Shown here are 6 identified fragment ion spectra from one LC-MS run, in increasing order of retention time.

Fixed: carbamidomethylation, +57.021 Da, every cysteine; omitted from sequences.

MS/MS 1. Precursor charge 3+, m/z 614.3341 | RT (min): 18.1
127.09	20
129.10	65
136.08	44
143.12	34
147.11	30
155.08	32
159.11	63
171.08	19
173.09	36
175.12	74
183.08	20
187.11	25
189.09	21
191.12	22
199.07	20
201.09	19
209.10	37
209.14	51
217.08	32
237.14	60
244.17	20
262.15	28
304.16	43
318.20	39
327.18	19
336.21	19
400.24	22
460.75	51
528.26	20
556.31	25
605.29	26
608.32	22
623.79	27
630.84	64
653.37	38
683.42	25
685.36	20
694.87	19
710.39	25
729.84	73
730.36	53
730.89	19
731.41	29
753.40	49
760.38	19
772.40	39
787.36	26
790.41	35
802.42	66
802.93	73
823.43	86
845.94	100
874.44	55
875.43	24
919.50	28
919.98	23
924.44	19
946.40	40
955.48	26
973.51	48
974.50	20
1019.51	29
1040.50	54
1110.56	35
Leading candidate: HVVPAQVHVNGGALASER
ID confidence: probable
Backbone bonds with an ion: 8 of 17
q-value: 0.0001
Protein: Tensin-1 (TNS1, Q9HBL0)
Stretches of unproven order: H1-V2, P4-V7, G11-S16
Identified fragments:
127.09	20	?
129.10	65	?
136.08	44	?
143.12	34	?
147.11	30	?
155.08	32	?
159.11	63	?
171.08	19	?
173.09	36	?
175.12	74	y1+
183.08	20	?
187.11	25	?
189.09	21	?
191.12	22	?
199.07	20	?
201.09	19	?
209.10	37	?
209.14	51	a2+
217.08	32	?
237.14	60	b2+
244.17	20	?
262.15	28	?
304.16	43	y2+
318.20	39	b3-H2O+
327.18	19	?
336.21	19	b3+
400.24	22	?
460.75	51	?
528.26	20	?
556.31	25	?
605.29	26	?
608.32	22	precursor-H2O+++
623.79	27	?
630.84	64	?
653.37	38	?
683.42	25	?
685.36	20	y7-H2O+
694.87	19	?
710.39	25	?
729.84	73	?
730.36	53	?
730.89	19	?
731.41	29	b7+
753.40	49	y15++
760.38	19	y8+
772.40	39	?
787.36	26	?
790.41	35	?
802.42	66	?
802.93	73	y16++
823.43	86	?
845.94	100	?
874.44	55	y9+
875.43	24	?
919.50	28	?
919.98	23	?
924.44	19	?
946.40	40	?
955.48	26	?
973.51	48	y10+
974.50	20	?
1019.51	29	?
1040.50	54	?
1110.56	35	y11+

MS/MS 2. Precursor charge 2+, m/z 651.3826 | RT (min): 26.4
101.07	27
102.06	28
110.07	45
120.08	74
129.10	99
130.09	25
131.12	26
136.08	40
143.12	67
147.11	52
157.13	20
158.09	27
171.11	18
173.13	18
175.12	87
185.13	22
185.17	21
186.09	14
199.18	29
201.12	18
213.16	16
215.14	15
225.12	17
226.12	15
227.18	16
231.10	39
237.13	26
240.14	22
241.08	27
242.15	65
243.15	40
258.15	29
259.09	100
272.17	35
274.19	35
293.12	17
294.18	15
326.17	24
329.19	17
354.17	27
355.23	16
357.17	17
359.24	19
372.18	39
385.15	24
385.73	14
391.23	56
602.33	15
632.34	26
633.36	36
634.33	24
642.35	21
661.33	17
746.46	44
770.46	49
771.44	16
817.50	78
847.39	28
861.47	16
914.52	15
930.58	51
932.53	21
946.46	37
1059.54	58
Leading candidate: EEILAINKPFK
ID confidence: confident
Backbone bonds with an ion: 7 of 10
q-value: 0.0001
Protein: Cocaine esterase (CES2, O00748)
Stretches of unproven order: I6-K8
Identified fragments:
101.07	27	?
102.06	28	a1+
110.07	45	?
120.08	74	immonium F
129.10	99	y1-H2O+
130.09	25	y1-NH3+
131.12	26	?
136.08	40	?
143.12	67	?
147.11	52	y1+
157.13	20	?
158.09	27	?
171.11	18	?
173.13	18	?
175.12	87	?
185.13	22	?
185.17	21	?
186.09	14	?
199.18	29	?
201.12	18	?
213.16	16	?
215.14	15	?
225.12	17	?
226.12	15	?
227.18	16	?
231.10	39	a2+
237.13	26	?
240.14	22	?
241.08	27	b2-H2O+
242.15	65	?
243.15	40	?
258.15	29	?
259.09	100	b2+
272.17	35	?
274.19	35	?
293.12	17	?
294.18	15	y2+
326.17	24	?
329.19	17	?
354.17	27	b3-H2O+
355.23	16	?
357.17	17	?
359.24	19	?
372.18	39	b3+
385.15	24	?
385.73	14	?
391.23	56	y3+
602.33	15	?
632.34	26	?
633.36	36	?
634.33	24	?
642.35	21	?
661.33	17	?
746.46	44	y6+
770.46	49	?
771.44	16	?
817.50	78	y7+
847.39	28	?
861.47	16	?
914.52	15	?
930.58	51	y8+
932.53	21	?
946.46	37	?
1059.54	58	?

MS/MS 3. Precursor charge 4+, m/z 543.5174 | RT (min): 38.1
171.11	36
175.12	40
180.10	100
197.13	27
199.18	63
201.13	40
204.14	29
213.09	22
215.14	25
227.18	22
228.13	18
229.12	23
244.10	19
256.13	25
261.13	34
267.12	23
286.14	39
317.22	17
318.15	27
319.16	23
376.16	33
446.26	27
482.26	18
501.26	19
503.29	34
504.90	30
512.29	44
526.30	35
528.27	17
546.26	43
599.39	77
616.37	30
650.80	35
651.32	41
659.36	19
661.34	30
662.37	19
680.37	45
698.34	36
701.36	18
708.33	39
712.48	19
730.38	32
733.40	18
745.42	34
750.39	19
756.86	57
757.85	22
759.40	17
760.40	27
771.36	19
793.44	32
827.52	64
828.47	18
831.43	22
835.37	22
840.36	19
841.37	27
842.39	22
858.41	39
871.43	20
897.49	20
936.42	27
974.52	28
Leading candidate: IM[Oxidation]GLDLPDGGHLTHGFMTDK
ID confidence: probable
Backbone bonds with an ion: 8 of 19
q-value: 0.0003
Protein: Serine hydroxymethyltransferase, cytosolic (SHMT1, P34896)
Stretches of unproven order: I1-M2, L4-D5, G9-L12, H14-K20
Identified fragments:
171.11	36	?
175.12	40	?
180.10	100	?
197.13	27	b2-CH4SO+
199.18	63	?
201.13	40	?
204.14	29	?
213.09	22	?
215.14	25	?
227.18	22	?
228.13	18	?
229.12	23	?
244.10	19	?
256.13	25	?
261.13	34	b2+
267.12	23	?
286.14	39	?
317.22	17	?
318.15	27	b3+
319.16	23	?
376.16	33	?
446.26	27	?
482.26	18	b5-CH4SO+
501.26	19	?
503.29	34	?
504.90	30	y14+++
512.29	44	?
526.30	35	?
528.27	17	?
546.26	43	b5+
599.39	77	?
616.37	30	?
650.80	35	y12++
651.32	41	?
659.36	19	?
661.34	30	?
662.37	19	?
680.37	45	?
698.34	36	?
701.36	18	?
708.33	39	y13++
712.48	19	?
730.38	32	?
733.40	18	?
745.42	34	?
750.39	19	?
756.86	57	y14++
757.85	22	?
759.40	17	?
760.40	27	?
771.36	19	?
793.44	32	?
827.52	64	?
828.47	18	?
831.43	22	?
835.37	22	y7+
840.36	19	?
841.37	27	?
842.39	22	?
858.41	39	?
871.43	20	b8+
897.49	20	?
936.42	27	y8+
974.52	28	?

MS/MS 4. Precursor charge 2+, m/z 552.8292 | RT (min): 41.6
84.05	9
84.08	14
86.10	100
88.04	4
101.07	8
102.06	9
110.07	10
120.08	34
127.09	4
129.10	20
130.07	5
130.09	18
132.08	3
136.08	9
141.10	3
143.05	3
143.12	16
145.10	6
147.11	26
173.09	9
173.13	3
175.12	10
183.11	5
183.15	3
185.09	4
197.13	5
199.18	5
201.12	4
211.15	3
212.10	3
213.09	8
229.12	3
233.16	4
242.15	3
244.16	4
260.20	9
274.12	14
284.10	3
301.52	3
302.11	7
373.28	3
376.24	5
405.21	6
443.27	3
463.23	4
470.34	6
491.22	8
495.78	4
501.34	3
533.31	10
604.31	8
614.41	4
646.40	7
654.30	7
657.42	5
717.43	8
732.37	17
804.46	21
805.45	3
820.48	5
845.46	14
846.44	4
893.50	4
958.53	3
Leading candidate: [Gln->pyro-Glu]-QLEHLQLLK
ID confidence: confident
Backbone bonds with an ion: 6 of 8
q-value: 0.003
Protein: Rab11 family-interacting protein 3 (RAB11FIP3, O75154)
Stretches of unproven order: Q1-E3
Identified fragments:
84.05	9	a1+
84.08	14	immonium K-NH3
86.10	100	immonium L/I
88.04	4	?
101.07	8	immonium Q
102.06	9	immonium E
110.07	10	immonium H
120.08	34	?
127.09	4	?
129.10	20	y1-H2O+
130.07	5	?
130.09	18	y1-NH3+
132.08	3	?
136.08	9	?
141.10	3	?
143.05	3	?
143.12	16	?
145.10	6	?
147.11	26	y1+
173.09	9	?
173.13	3	?
175.12	10	?
183.11	5	?
183.15	3	?
185.09	4	?
197.13	5	a2+
199.18	5	?
201.12	4	?
211.15	3	?
212.10	3	?
213.09	8	?
229.12	3	?
233.16	4	?
242.15	3	int. LQ
244.16	4	?
260.20	9	y2+
274.12	14	?
284.10	3	?
301.52	3	?
302.11	7	?
373.28	3	y3+
376.24	5	y6++
405.21	6	?
443.27	3	?
463.23	4	a4+
470.34	6	?
491.22	8	b4+
495.78	4	?
501.34	3	y4+
533.31	10	?
604.31	8	b5+
614.41	4	?
646.40	7	?
654.30	7	?
657.42	5	?
717.43	8	?
732.37	17	b6+
804.46	21	?
805.45	3	?
820.48	5	?
845.46	14	b7+
846.44	4	?
893.50	4	?
958.53	3	b8+

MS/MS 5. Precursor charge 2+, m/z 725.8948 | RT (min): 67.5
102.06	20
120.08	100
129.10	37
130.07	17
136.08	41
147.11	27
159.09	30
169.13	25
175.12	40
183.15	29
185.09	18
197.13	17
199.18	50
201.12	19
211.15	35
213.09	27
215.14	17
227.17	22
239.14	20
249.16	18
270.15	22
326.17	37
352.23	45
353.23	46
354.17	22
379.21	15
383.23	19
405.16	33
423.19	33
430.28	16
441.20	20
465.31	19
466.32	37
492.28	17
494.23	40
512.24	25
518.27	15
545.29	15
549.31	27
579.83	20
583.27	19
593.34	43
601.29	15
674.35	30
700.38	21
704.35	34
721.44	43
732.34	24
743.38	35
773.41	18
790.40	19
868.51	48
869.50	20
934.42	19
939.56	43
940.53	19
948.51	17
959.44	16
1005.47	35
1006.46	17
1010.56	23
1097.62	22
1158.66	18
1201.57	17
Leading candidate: [Gln->pyro-Glu]-QEISAAFKTLFGR
ID confidence: confident
Backbone bonds with an ion: 9 of 12
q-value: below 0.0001
Protein: Annexin A5 (ANXA5, P08758)
Stretches of unproven order: Q1-I3, F11-G12
Identified fragments:
102.06	20	immonium E
120.08	100	immonium F
129.10	37	?
130.07	17	?
136.08	41	?
147.11	27	?
159.09	30	?
169.13	25	?
175.12	40	y1+
183.15	29	?
185.09	18	?
197.13	17	?
199.18	50	?
201.12	19	?
211.15	35	?
213.09	27	a2+
215.14	17	?
227.17	22	?
239.14	20	?
249.16	18	?
270.15	22	?
326.17	37	a3+
352.23	45	?
353.23	46	?
354.17	22	b3+
379.21	15	y3+
383.23	19	?
405.16	33	?
423.19	33	b4-H2O+
430.28	16	?
441.20	20	b4+
465.31	19	?
466.32	37	?
492.28	17	y4+
494.23	40	b5-H2O+
512.24	25	b5+
518.27	15	?
545.29	15	?
549.31	27	y10++
579.83	20	?
583.27	19	b6+
593.34	43	y5+
601.29	15	?
674.35	30	?
700.38	21	?
704.35	34	?
721.44	43	y6+
732.34	24	?
743.38	35	?
773.41	18	?
790.40	19	?
868.51	48	y7+
869.50	20	?
934.42	19	?
939.56	43	y8+
940.53	19	?
948.51	17	?
959.44	16	?
1005.47	35	?
1006.46	17	?
1010.56	23	y9+
1097.62	22	y10+
1158.66	18	?
1201.57	17	?

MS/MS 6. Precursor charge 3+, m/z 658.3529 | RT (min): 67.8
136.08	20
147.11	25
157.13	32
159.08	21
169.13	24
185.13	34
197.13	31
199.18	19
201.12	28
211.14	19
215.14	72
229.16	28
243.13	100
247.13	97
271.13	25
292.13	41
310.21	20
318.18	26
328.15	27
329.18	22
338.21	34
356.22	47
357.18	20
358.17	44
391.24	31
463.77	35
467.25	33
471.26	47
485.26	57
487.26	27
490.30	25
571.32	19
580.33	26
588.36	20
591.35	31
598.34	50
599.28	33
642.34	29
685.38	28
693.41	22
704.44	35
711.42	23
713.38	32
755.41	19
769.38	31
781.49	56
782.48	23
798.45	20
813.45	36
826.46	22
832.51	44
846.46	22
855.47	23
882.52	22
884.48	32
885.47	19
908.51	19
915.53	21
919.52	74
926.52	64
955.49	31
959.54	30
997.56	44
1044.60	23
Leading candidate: GEPVSAEDLGVSGALTVLMK
ID confidence: probable
Backbone bonds with an ion: 7 of 19
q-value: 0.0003
Protein: C-1-tetrahydrofolate synthase, cytoplasmic (MTHFD1, P11586)
Stretches of unproven order: G1-V11, G13-A14, L18-M19
Identified fragments:
136.08	20	?
147.11	25	y1+
157.13	32	?
159.08	21	a2+
169.13	24	?
185.13	34	?
197.13	31	?
199.18	19	?
201.12	28	?
211.14	19	?
215.14	72	?
229.16	28	?
243.13	100	?
247.13	97	?
271.13	25	?
292.13	41	?
310.21	20	?
318.18	26	?
328.15	27	?
329.18	22	?
338.21	34	?
356.22	47	?
357.18	20	?
358.17	44	?
391.24	31	y3+
463.77	35	?
467.25	33	?
471.26	47	?
485.26	57	?
487.26	27	?
490.30	25	y4+
571.32	19	?
580.33	26	?
588.36	20	?
591.35	31	y5+
598.34	50	?
599.28	33	?
642.34	29	?
685.38	28	?
693.41	22	?
704.44	35	y6+
711.42	23	?
713.38	32	?
755.41	19	?
769.38	31	?
781.49	56	?
782.48	23	?
798.45	20	?
813.45	36	?
826.46	22	?
832.51	44	y8+
846.46	22	?
855.47	23	?
882.52	22	?
884.48	32	?
885.47	19	y18-NH3++
908.51	19	?
915.53	21	?
919.52	74	y9+
926.52	64	?
955.49	31	?
959.54	30	?
997.56	44	?
1044.60	23	?
Looks chimeric with: ELIEIISGAAALD [z=2] - b2+ = 243.13, y2+ = 247.13, b4+ = 485.26, b5+ = 598.34, b9+ = 926.52, b10+ = 997.56

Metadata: Sampled organism(s): Homo sapiens. Protease: trypsin. How were the spectra acquired? On Q Exactive HF, using HCD.